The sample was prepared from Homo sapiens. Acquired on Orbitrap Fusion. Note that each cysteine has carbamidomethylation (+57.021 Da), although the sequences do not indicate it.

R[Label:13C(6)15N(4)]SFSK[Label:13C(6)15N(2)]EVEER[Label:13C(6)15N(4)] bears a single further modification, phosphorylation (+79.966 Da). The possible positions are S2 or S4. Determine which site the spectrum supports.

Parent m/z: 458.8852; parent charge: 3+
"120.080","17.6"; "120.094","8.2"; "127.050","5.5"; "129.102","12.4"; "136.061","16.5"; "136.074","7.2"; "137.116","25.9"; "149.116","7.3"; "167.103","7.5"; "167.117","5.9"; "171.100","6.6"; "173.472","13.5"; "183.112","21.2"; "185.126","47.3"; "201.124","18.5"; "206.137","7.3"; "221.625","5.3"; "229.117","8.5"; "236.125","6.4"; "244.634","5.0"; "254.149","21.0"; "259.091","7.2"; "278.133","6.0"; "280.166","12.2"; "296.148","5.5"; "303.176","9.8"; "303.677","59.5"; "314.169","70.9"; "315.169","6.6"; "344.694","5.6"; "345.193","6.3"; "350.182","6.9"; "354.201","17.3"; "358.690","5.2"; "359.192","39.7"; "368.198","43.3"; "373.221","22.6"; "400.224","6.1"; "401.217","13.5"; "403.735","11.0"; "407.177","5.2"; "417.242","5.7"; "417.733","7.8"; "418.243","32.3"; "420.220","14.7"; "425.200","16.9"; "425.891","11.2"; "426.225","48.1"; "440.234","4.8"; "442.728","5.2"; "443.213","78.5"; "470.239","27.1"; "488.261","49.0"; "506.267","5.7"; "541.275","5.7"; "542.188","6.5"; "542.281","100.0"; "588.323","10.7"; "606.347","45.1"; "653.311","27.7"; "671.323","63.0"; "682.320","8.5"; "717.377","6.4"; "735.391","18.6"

Supporting ion data: b2 at 254.149 and b3 at 401.217. Fit: S4, not S2. site: S4 | peptide: R[Label:13C(6)15N(4)]SFS[Phospho]K[Label:13C(6)15N(2)]EVEER[Label:13C(6)15N(4)].

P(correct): 98%
What each peak is:
185.126: y1
314.169: y2
443.213: y3
542.281: y4
671.323: y5
254.149: b2
401.217: b3
167.117: y1-H2O
425.200: y3-H2O
653.311: y5-H2O
470.239: b4-H3PO4
606.347: b5-H3PO4
303.677: b5-H3PO4²⁺
735.391: b6-H3PO4
368.198: b6-H3PO4²⁺
417.733: b7-H3PO4²⁺
373.221: a3
426.225: precursor-H3PO4³⁺
201.124: internal EV-CO
229.117: internal EV
259.091: internal EE
120.080: immonium F
315.169: y2 iso1